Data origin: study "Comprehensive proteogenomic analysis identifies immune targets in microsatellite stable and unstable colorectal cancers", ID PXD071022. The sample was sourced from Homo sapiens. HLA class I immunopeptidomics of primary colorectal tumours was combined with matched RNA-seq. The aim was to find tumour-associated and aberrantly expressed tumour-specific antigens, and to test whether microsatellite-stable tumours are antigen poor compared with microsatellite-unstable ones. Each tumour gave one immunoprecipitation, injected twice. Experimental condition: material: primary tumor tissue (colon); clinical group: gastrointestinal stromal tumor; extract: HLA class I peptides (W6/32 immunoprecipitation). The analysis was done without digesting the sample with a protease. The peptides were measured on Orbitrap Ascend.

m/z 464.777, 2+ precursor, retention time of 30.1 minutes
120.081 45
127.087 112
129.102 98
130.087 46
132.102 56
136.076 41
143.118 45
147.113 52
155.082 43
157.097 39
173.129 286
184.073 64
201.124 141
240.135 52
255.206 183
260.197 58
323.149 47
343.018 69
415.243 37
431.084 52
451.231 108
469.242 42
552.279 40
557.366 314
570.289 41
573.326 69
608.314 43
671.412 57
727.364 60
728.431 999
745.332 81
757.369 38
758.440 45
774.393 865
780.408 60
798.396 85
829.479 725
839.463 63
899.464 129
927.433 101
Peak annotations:
147.113 y1+
260.197 y2+
557.366 y5+
671.412 y6+
728.431 y7+
829.479 y8+
415.243 y8++
201.124 b2+
469.242 b5+
570.289 b6+
129.102 y1-H2O+
130.087 y1-NH3+
240.135 b3-H2O+
451.231 b5-H2O+
552.279 b6-H2O+
173.129 a2+
Rank 1: VTGNPTVIK
Confidence in the match: 99%
Modifications: none
Bonds covered: 8 of 8
Measured neutral mass: 927.539 Da
Residues whose order the peaks leave open: none